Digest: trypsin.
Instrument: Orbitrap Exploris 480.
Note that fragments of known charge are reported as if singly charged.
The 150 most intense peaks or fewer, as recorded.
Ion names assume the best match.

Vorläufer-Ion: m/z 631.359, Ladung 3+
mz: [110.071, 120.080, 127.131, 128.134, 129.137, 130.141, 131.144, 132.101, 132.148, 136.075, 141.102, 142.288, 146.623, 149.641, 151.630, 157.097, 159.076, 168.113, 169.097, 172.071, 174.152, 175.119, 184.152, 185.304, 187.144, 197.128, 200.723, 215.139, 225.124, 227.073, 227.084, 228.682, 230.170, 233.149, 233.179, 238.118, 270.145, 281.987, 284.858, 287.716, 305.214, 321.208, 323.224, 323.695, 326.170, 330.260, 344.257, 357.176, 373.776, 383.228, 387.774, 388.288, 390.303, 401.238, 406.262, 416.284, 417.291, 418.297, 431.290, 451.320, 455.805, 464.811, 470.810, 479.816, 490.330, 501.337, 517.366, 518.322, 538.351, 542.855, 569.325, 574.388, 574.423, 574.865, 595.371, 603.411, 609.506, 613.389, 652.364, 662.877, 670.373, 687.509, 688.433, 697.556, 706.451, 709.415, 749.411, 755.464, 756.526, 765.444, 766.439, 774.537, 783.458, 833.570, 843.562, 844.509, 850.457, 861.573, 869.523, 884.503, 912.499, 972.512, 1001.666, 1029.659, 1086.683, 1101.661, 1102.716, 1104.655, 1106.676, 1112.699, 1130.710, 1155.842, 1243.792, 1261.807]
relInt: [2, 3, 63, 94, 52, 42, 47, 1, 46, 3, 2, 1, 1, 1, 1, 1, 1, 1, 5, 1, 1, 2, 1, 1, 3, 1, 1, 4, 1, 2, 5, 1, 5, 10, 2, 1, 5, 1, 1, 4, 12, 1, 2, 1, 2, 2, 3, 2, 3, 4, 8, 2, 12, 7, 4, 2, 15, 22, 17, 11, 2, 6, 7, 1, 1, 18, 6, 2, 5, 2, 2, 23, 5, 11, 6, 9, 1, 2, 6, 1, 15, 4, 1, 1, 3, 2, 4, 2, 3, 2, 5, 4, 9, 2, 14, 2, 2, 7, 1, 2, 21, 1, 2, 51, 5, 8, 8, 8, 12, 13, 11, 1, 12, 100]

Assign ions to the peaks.
451.320 y1 +K[+304.2071], 538.351 y2 +S, 595.371 y3 +G, 709.415 y4 +N, 766.439 y5 +G, 406.262 b1 +[+304.2071]-T, 569.325 b2 +Y, 670.373 b3 +T, 783.458 b4 +I, 912.499 b5 +E, 749.411 y5-NH3, 850.457 y6-NH3, 652.364 b3-H2O, 765.444 b4-H2O, 755.464 a4, 884.503 a5, 136.075 immonium Y, 305.214 tag ion, 127.131 tag reporter, 128.134 tag reporter, 129.137 tag reporter, 130.141 tag reporter, 131.144 tag reporter, 132.148 tag reporter

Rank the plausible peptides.
  [+304.2071]-TYTIELTGNGSK[+304.2071] (confident, 99%)

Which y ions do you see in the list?
y1, y2, y3, y4 and y5.

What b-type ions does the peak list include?
b1, b2, b3, b4 and b5.

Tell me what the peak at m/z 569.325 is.
Peak at m/z 569.325, assigned b2: the first 2 residues (TY), charge 1+.

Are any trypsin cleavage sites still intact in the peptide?
No, none.